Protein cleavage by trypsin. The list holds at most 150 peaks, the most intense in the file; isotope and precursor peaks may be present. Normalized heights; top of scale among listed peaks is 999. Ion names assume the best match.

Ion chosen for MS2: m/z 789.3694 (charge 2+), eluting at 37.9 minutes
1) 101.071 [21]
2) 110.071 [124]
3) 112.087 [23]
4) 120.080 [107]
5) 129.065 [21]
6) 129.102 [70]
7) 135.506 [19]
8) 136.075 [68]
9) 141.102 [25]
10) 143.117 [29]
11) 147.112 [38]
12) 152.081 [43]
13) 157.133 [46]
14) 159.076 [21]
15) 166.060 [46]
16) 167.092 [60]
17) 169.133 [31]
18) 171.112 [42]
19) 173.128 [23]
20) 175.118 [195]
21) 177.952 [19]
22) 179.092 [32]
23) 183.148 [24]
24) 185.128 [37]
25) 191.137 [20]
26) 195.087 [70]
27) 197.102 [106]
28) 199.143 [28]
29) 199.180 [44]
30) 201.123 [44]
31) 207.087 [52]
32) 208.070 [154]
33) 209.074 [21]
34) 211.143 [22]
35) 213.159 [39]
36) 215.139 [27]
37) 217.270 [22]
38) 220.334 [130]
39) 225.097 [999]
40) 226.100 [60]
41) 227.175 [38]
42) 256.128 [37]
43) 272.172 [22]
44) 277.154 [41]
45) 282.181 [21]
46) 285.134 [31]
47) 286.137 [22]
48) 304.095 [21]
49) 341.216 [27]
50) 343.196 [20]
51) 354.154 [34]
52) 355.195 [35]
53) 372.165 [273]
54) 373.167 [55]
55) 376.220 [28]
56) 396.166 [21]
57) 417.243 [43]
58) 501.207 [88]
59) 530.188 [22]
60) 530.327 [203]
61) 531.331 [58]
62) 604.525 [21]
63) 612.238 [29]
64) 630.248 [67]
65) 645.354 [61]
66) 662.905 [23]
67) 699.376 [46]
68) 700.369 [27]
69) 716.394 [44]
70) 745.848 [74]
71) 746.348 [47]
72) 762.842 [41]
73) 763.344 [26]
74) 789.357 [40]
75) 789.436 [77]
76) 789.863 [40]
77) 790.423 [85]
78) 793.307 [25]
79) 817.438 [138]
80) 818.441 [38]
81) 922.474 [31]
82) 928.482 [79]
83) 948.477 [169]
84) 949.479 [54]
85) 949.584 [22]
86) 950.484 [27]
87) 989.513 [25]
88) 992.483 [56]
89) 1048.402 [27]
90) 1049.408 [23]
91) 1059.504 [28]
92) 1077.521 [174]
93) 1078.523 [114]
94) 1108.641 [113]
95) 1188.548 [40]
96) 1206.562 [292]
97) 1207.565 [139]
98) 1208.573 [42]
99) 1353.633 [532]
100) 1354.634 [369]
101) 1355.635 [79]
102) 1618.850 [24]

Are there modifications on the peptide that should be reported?
No modifications to list.

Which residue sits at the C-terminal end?
Arginine, R.

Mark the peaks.
175.118 y1, 417.243 y3, 530.327 y4, 645.354 y5, 716.394 y6, 817.438 y7, 948.477 y8, 1077.521 y9, 1206.562 y10, 1353.633 y11, 745.848 y12 2+, 225.097 b2, 372.165 b3, 501.207 b4, 630.248 b5, 1048.402 b9, 1059.504 y9-H2O, 1188.548 y10-H2O, 207.087 b2-H2O, 354.154 b3-H2O, 612.238 b5-H2O, 197.102 a2, 199.180 int(LL-CO), 227.175 int(LL), 285.134 int(HF), 110.071 imm H, 112.087 imm R-NH3, 120.080 imm F, 226.100 b2 iso1, 373.167 b3 iso1, 531.331 y4 iso1, 746.348 y12 2+ iso1, 818.441 y7 iso1, 949.479 y8 iso1, 950.484 y8 iso2, 1049.408 b9 iso1, 1078.523 y9 iso1, 1207.565 y10 iso1, 1208.573 y10 iso2, 1354.634 y11 iso1, 1355.635 y11 iso2

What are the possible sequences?
SHFEEMTADLLER
Est. probability: 0.99
Other possibilities: none close

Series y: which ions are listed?
y1, y3, y4, y5, y6, y7, y8, y9, y10, y11 and y12.

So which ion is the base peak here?
The identity of the m/z 225.097 peak is b2: the first 2 residues (SH), charge 1+.

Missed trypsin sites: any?
Missed sites: 0.